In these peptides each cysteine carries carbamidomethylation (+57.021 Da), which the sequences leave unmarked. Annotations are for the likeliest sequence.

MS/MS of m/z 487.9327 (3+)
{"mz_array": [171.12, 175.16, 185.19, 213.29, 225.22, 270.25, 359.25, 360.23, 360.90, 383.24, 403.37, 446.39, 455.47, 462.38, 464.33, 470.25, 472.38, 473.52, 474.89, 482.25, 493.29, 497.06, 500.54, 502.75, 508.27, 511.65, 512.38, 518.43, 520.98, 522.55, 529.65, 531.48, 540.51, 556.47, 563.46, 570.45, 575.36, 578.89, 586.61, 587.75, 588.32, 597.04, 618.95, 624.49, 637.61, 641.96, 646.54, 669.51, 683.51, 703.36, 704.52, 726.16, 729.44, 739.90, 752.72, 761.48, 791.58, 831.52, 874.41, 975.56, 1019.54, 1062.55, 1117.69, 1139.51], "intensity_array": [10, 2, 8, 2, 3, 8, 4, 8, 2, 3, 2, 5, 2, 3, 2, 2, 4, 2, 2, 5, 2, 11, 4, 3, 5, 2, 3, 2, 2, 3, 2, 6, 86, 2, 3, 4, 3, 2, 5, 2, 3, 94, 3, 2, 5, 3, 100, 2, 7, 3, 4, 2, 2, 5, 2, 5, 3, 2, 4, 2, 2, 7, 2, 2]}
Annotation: {"y4": 462.38, "y5": 563.46, "y8^2": 446.39, "y9^2": 497.06, "y10^2": 540.51, "y11^2": 597.04, "y12^2": 646.54, "b2": 171.12, "b3": 270.25, "b4": 383.24, "b5": 470.25}
Putative peptide: GIVISTGDRTVMGR [0.99]
Modifications: none | Calculated mass: 1460.7769 Da | Error: -0.5 ppm | Explained intensity: 66% | Bond coverage: 7 of 13 | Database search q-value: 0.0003 | From protein: Sodium/potassium-transporting ATPase subunit alpha (LOC110081459, A0ABM5F4D5) | Observed mass: 1460.776 Da

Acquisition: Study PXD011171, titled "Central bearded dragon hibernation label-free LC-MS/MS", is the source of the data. The sample comes from Pogona vitticeps. Protease: trypsin. Spectra were acquired on Orbitrap Fusion Lumos. Fragment m/z values are accurate only to about 0.5.